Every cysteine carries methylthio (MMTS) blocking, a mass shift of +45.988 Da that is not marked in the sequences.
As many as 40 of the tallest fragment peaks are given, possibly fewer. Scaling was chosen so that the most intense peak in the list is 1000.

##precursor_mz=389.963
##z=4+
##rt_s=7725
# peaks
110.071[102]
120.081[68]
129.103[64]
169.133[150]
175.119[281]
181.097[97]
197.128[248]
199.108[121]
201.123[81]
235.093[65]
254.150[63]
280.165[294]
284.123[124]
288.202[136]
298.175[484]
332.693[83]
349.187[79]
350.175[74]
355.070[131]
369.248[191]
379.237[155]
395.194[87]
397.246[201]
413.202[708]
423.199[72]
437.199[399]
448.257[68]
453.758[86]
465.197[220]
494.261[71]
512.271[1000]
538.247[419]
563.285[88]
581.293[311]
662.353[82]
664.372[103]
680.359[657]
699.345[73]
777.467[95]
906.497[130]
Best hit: KLHLGDLEITCIR
P(correct): 99%
Modifications: only the fixed ones; Formula: C67H117N19O19S2; Theoretical neutral mass: 1555.8215 Da; Backbone bonds with an ion: 7 of 12; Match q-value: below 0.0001; Organism: Saccharomyces cerevisiae
Identified fragments: 110.07 = imm. H, 175.12 = y1, 288.20 = y2, 332.69 = b6^2+, 423.20 = internal HLGD, 437.20 = y3, 453.76 = b8^2+, 538.25 = y4, 581.29 = y10-17^2+, 664.37 = b6, 777.47 = b7, 906.50 = b8

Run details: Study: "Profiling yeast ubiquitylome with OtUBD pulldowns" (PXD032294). The biological material was derived from Saccharomyces cerevisiae. Sample conditions: material: whole cell lysate, affinity pulldown eluate; medium: YPD; time: mid-exponential phase. Digested with trypsin. Acquisition instrument: Q Exactive.